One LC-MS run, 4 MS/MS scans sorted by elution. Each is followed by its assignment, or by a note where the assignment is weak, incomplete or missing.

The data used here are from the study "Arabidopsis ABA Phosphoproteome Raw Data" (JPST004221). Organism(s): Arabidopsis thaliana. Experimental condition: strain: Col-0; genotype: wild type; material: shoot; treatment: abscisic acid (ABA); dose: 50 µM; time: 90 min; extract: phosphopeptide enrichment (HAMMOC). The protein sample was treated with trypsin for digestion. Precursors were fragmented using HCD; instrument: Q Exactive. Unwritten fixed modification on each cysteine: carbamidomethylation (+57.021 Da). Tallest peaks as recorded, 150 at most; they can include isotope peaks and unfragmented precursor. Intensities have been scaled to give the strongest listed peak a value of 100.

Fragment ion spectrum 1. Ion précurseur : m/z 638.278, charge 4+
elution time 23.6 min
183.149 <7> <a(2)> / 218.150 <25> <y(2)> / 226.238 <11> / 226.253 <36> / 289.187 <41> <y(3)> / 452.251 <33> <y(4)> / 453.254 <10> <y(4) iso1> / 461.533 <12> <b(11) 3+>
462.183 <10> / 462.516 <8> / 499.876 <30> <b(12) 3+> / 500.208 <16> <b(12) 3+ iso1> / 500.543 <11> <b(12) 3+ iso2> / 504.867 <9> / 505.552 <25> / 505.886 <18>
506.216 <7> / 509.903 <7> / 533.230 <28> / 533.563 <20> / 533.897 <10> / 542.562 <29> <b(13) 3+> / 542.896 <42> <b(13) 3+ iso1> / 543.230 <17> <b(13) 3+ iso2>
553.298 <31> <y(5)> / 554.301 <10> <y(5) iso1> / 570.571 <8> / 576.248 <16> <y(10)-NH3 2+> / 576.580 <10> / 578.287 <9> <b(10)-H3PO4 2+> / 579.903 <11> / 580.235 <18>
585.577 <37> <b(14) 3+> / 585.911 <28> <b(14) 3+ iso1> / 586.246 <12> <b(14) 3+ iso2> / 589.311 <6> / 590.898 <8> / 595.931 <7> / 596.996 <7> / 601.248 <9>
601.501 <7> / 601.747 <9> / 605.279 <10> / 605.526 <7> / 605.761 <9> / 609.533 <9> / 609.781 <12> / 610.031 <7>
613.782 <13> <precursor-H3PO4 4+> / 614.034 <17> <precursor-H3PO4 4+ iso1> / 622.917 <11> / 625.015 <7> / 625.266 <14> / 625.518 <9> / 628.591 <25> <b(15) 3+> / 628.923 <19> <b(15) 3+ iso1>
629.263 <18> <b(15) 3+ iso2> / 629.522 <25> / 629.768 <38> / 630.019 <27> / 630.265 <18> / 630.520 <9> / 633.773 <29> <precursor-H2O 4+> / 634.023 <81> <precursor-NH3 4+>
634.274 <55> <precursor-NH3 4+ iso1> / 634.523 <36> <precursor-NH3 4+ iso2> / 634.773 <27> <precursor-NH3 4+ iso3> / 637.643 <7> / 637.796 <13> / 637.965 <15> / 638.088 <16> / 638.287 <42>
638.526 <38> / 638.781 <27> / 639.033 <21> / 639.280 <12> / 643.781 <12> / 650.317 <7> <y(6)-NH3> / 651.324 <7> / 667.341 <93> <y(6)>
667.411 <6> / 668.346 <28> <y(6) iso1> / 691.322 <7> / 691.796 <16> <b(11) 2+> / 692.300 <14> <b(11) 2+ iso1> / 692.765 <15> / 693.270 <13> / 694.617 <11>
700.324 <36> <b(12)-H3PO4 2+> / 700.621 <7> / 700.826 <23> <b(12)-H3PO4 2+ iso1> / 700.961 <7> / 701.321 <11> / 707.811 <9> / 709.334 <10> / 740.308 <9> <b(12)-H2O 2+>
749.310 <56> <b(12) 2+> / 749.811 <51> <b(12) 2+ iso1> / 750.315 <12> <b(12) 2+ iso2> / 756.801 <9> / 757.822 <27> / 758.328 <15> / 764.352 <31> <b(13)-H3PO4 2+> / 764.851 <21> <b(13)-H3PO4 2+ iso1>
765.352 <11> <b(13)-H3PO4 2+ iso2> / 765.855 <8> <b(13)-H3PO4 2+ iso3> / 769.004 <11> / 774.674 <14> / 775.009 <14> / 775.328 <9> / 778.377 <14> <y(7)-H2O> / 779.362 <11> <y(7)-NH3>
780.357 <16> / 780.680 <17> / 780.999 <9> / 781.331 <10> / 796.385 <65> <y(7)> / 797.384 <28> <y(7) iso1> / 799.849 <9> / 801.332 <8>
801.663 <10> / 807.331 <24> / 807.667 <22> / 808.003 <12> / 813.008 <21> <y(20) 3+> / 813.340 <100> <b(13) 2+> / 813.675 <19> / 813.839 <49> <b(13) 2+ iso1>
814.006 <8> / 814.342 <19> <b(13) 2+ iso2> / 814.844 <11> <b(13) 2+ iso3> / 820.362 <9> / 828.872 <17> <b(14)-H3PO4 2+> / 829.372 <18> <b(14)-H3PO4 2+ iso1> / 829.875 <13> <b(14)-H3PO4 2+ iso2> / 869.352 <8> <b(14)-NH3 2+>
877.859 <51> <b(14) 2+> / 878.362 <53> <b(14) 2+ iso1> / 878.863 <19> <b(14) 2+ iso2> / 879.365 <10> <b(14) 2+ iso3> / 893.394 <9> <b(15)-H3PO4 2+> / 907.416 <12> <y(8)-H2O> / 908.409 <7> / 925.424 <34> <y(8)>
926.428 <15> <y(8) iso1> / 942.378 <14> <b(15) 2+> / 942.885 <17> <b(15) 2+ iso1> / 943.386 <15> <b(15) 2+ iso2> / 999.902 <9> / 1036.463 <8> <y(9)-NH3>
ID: LPTRHS[Phospho]QSHEEDQEENTYAAK - tentative / LPTRHSQS[Phospho]HEEDQEENTYAAK - speculative / LPT[Phospho]RHSQSHEEDQEENTYAAK - speculative
Observed mass: 2549.083 Da

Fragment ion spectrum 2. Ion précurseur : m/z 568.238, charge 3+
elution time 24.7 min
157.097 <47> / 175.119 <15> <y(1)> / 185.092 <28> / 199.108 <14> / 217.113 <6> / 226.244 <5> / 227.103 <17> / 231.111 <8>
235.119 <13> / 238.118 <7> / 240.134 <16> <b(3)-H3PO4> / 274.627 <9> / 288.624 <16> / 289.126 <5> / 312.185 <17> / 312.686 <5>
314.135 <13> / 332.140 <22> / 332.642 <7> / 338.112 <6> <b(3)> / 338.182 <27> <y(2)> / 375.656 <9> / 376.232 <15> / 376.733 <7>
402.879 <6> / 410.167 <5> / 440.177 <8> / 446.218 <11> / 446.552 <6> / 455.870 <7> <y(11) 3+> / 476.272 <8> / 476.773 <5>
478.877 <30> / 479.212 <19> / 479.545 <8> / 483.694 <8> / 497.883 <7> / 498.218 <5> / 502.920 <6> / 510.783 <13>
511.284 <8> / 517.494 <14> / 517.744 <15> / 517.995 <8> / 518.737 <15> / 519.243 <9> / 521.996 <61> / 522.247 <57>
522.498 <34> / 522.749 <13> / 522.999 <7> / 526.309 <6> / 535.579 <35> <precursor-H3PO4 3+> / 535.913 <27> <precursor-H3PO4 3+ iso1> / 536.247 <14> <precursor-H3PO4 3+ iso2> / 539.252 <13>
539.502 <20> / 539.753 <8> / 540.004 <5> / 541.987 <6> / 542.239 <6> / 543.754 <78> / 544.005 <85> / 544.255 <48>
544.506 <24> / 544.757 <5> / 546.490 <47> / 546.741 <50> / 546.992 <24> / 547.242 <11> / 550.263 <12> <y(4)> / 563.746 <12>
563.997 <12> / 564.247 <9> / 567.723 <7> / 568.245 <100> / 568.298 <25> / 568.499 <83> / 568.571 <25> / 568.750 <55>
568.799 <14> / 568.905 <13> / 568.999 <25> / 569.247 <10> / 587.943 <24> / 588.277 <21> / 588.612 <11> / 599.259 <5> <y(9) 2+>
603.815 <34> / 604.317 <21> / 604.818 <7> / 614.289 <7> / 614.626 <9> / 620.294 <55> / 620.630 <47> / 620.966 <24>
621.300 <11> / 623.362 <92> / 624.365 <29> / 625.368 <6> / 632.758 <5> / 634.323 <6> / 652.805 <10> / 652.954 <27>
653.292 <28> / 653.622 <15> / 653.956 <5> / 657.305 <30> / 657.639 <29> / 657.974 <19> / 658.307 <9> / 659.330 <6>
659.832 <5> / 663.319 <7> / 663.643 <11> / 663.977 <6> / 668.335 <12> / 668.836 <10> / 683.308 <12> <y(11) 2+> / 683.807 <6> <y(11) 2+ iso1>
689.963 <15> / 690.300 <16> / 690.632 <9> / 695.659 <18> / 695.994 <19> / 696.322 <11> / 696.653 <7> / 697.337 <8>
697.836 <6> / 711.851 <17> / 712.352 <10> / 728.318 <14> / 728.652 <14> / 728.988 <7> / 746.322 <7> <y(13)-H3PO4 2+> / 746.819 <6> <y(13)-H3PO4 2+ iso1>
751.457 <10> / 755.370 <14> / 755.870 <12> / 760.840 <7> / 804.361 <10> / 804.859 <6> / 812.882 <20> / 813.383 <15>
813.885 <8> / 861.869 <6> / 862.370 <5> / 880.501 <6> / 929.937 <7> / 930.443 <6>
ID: LGS[Phospho]PATHKNS[Phospho]PDYR - tentative / LGS[Phospho]PAT[Phospho]HKNSPDYR - speculative
Source protein: Serine/threonine-protein kinase PBL27 (PBL27, Q1PDV6) | Organism: Arabidopsis thaliana | Observed mass: 1701.692 Da

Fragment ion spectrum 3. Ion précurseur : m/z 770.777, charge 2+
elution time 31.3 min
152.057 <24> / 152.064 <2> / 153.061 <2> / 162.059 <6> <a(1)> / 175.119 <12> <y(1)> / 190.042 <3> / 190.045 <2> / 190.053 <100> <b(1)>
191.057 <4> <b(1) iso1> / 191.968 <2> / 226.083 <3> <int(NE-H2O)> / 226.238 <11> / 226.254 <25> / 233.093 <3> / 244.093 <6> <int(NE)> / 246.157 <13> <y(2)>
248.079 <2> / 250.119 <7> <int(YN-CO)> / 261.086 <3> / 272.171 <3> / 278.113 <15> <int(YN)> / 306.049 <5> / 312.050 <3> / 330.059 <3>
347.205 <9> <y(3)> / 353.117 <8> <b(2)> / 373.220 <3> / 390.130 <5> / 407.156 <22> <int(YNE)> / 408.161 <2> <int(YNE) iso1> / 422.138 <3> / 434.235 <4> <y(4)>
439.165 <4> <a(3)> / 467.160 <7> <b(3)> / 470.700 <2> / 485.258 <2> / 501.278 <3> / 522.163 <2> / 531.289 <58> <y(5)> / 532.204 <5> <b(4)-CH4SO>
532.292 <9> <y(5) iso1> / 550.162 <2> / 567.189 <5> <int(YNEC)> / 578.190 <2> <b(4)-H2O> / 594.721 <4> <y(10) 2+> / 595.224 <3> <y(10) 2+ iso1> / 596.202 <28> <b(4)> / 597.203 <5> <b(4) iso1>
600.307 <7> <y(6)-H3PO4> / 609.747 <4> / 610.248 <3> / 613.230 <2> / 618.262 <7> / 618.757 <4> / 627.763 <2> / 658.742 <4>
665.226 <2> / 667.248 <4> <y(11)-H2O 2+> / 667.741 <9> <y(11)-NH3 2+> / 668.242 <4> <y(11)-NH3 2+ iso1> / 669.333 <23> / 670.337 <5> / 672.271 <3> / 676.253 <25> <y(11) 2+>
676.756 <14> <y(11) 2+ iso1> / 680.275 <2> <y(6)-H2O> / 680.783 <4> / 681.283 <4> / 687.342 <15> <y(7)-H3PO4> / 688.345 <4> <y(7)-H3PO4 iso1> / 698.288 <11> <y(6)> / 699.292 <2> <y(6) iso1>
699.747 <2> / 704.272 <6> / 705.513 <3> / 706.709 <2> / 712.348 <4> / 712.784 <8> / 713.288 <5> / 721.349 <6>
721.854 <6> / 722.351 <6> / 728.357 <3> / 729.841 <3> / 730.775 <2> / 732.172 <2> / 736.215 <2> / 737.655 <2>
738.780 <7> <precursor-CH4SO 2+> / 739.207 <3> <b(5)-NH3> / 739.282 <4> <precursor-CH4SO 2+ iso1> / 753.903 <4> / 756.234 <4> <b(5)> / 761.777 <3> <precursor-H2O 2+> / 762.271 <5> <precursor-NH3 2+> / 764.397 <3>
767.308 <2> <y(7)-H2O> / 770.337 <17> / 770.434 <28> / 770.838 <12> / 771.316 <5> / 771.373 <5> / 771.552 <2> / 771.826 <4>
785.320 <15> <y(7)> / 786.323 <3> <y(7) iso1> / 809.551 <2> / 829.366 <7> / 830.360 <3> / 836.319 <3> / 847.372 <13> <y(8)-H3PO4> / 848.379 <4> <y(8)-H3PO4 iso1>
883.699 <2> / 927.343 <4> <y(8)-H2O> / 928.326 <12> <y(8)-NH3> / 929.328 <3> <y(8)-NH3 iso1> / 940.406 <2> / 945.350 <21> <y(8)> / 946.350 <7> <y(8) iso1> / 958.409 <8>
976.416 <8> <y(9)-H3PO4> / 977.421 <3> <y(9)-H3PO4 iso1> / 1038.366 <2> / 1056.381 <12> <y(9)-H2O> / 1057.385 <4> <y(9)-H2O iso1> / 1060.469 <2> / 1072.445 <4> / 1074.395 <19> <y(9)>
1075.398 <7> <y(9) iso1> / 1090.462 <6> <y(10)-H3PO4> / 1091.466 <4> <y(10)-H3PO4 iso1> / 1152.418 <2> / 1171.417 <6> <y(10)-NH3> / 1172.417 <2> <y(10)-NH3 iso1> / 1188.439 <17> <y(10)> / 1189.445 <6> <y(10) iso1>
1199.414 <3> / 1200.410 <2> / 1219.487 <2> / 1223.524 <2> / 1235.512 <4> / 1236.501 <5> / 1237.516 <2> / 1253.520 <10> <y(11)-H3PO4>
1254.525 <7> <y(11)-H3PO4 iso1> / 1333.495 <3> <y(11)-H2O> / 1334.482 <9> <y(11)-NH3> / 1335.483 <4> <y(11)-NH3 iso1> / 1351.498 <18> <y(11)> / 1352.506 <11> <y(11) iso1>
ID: [Acetyl]-M[Oxidation]YNECSS[Phospho]PSTAR - firm
Molecular formula: C57H90N17O27PS2 | Observed mass: 1539.539 Da | Order not shown by the fragments: none

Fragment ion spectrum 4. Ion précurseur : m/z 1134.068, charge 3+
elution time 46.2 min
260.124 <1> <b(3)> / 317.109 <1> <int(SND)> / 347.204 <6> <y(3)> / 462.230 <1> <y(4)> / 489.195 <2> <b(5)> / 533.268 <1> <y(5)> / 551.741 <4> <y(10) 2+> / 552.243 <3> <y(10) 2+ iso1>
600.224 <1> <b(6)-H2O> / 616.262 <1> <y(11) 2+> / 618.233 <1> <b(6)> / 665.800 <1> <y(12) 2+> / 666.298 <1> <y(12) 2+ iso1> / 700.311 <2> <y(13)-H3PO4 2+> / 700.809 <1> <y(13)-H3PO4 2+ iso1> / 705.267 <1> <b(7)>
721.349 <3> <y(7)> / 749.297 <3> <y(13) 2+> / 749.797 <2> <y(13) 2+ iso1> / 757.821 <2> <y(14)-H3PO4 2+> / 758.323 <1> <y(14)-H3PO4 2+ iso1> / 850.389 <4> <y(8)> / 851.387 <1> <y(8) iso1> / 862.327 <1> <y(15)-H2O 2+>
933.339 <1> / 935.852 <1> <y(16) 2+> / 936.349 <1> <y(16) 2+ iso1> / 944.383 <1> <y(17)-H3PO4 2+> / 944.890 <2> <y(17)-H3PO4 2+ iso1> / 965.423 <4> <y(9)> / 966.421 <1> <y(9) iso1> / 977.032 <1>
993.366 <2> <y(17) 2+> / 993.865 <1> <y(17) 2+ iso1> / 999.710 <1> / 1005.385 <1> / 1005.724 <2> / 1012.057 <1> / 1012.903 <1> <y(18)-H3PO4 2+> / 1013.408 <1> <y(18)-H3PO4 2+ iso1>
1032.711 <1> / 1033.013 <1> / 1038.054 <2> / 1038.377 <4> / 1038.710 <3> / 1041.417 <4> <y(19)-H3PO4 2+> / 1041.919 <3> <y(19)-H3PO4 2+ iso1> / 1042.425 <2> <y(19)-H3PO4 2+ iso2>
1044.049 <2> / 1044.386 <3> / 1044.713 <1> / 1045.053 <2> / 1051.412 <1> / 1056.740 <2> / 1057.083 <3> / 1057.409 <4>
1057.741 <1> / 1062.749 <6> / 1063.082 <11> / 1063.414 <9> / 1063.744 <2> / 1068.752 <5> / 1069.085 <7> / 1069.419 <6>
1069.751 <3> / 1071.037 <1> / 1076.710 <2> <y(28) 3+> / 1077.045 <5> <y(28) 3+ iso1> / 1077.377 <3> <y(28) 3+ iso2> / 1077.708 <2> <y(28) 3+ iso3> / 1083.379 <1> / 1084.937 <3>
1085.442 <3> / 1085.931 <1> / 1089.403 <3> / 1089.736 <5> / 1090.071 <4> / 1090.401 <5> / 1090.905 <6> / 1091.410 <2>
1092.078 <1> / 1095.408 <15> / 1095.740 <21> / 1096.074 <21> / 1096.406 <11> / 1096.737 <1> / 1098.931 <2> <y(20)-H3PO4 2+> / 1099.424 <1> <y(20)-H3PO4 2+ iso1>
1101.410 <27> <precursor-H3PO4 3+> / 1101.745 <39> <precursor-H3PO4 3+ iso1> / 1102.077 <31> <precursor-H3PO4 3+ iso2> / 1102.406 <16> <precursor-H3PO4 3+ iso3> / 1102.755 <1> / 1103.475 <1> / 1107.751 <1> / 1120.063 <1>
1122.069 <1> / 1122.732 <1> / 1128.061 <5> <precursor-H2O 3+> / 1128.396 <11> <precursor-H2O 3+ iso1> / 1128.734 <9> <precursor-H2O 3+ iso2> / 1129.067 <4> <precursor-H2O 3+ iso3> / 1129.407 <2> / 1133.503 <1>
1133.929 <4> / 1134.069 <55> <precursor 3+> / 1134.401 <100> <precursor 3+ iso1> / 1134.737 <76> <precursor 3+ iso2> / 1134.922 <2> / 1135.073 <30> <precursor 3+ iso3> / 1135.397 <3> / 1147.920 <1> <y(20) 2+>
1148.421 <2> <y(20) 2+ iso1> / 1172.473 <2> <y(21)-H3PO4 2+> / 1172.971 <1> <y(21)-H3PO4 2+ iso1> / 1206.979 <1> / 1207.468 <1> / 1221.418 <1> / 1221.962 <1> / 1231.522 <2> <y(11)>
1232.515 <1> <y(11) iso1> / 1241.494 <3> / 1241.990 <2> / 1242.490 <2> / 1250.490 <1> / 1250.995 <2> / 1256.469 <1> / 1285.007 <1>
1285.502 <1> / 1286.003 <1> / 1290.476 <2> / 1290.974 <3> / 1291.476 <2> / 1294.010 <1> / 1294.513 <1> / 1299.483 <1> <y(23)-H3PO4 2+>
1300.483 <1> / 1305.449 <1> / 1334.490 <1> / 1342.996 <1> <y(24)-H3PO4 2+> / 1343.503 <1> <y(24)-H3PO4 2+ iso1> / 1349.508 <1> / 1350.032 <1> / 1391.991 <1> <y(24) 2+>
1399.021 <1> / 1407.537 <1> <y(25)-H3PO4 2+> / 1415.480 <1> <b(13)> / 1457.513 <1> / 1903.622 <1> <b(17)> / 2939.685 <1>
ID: TASNDESSS[Phospho]FDGHDEEDS[Phospho]VEHDESTADTAR - fair / TASNDESS[Phospho]SFDGHDEEDS[Phospho]VEHDESTADTAR - speculative
Observed mass: 3399.182 Da